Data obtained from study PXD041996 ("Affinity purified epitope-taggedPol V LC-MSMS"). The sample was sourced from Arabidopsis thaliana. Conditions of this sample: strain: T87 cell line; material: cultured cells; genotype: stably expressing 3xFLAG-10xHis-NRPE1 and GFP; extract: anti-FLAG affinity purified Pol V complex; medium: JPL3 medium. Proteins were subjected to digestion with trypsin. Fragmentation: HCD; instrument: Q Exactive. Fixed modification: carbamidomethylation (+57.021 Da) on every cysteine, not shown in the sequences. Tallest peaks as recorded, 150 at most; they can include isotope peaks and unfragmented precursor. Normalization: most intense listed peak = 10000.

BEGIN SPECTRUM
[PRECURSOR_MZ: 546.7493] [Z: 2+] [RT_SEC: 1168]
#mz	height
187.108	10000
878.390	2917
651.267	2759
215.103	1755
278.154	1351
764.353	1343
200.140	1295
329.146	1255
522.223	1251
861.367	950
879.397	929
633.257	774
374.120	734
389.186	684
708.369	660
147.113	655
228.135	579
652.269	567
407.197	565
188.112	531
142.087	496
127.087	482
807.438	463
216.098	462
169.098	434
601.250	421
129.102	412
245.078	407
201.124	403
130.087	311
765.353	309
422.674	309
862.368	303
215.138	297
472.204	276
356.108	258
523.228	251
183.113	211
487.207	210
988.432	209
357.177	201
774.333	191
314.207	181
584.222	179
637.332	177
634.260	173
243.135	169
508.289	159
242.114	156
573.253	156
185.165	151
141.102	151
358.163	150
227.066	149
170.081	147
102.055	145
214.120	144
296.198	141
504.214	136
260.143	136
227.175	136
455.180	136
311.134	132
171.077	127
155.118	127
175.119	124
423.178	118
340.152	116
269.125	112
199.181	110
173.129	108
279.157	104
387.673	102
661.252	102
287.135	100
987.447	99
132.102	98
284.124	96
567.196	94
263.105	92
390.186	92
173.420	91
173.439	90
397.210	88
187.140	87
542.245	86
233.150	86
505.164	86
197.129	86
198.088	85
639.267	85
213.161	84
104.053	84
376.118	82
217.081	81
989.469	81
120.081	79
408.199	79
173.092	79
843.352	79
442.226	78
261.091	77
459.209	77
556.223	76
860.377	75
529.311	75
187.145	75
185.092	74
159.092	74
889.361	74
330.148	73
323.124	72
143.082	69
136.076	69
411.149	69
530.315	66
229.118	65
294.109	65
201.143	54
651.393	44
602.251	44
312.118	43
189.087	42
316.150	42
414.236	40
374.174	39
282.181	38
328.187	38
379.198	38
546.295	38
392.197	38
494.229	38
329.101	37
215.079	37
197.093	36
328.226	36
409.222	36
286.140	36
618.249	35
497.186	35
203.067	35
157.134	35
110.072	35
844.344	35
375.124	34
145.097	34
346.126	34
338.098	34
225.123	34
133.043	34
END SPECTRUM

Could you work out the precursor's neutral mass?
1091.484 Da, obtained as 2 × (m/z − 1.00728).

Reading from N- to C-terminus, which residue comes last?
That is lysine (K).

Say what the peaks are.
147.113 y1 +K, 278.154 y2 +M, 407.197 y3 +E, 522.223 y4 +D, 651.267 y5 +E, 764.353 y6 +I, 878.390 y7 +N, 215.103 b2 +DV, 329.146 b3 +N, 442.226 b4 +I, 129.102 y1-H2O, 130.087 y1-NH3, 260.143 y2-H2O, 389.186 y3-H2O, 504.214 y4-H2O, 633.257 y5-H2O, 860.377 y7-H2O, 861.367 y7-NH3, 197.093 b2-H2O, 311.134 b3-H2O, 312.118 b3-NH3, 187.108 a2, 414.236 a4, 200.140 internal-NI-CO, 214.120 internal-VN, 215.138 internal-IE-CO, 217.081 internal-ED-CO, 225.123 internal-IE-H2O, 227.066 internal-ED-H2O, 228.135 internal-NI, 243.135 internal-IE, 245.078 internal-ED, 261.091 internal-EM, 340.152 internal-IED-H2O, 356.108 internal-EDE-H2O, 357.177 internal-NIE, 358.163 internal-IED, 374.120 internal-EDE, 376.118 internal-DEM, 472.204 internal-NIED, 487.207 internal-IEDE, 505.164 internal-EDEM, 102.055 imm E, 104.053 imm M, 188.112 a2 isotope, 201.143 internal-NI-CO isotope, 279.157 y2 isotope, 330.148 b3 isotope, 375.124 internal-EDE isotope, 390.186 y3-H2O isotope, 408.199 y3 isotope, 523.228 y4 isotope, 634.260 y5-H2O isotope, 652.269 y5 isotope, 765.353 y6 isotope, 862.368 y7-NH3 isotope, 879.397 y7 isotope

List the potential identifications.
1. DVNIEDEMK: 99%